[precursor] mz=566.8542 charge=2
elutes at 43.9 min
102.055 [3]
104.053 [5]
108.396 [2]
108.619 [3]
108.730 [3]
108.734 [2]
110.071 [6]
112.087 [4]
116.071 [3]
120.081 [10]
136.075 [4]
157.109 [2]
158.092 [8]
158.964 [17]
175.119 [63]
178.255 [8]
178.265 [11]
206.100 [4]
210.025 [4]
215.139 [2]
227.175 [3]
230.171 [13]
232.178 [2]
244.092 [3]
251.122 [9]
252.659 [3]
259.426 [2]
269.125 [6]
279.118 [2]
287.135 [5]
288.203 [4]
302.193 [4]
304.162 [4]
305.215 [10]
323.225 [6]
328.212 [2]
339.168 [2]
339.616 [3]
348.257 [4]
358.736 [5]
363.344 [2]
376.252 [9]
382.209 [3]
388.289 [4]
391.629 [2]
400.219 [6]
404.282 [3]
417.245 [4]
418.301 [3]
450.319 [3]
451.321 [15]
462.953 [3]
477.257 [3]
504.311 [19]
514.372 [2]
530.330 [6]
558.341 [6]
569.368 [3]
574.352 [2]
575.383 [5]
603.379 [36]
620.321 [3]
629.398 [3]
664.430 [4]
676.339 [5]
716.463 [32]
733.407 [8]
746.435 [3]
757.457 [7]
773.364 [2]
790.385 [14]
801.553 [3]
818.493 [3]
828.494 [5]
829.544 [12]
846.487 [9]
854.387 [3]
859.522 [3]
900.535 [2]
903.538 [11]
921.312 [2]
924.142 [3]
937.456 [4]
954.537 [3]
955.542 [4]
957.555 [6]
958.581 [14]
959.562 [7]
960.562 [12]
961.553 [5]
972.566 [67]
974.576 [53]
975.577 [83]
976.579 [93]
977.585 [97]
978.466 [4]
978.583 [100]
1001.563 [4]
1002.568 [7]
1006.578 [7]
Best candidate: [TMTpro]-AQVLLER
Estimated probability: 99%
Mods: a TMTpro tag on the N-terminus | Formula: C44[13C]7H90N12[15N]2O14 | Calculated monoisotopic mass: 1131.6936 Da | Precursor mass error: +0.2 ppm | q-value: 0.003 | Organism: Mus musculus | Neutral mass: 1131.694 Da | Order not shown by the fragments: none
Matched peaks: 175.119 [y(1)], 304.162 [y(2)], 417.245 [y(3)], 530.330 [y(4)], 629.398 [y(5)], 757.457 [y(6)], 376.252 [b(1)], 504.311 [b(2)], 603.379 [b(3)], 716.463 [b(4)], 829.544 [b(5)], 958.581 [b(6)], 157.109 [y(1)-H2O], 158.092 [y(1)-NH3], 287.135 [y(2)-NH3], 400.219 [y(3)-NH3], 348.257 [a(1)], 575.383 [a(3)], 801.553 [a(5)], 558.341 [parent-NH3^2], 102.055 [immonium E], 112.087 [immonium R-NH3], 305.215 [intact tag]

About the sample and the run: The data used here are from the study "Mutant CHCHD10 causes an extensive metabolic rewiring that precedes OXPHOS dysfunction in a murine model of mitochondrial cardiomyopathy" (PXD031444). Material from Mus musculus was analysed. Recorded for this sample: material: heart. Digestion protease: trypsin. Tandem mass spectra were obtained on Orbitrap Fusion Lumos by means of HCD fragmentation.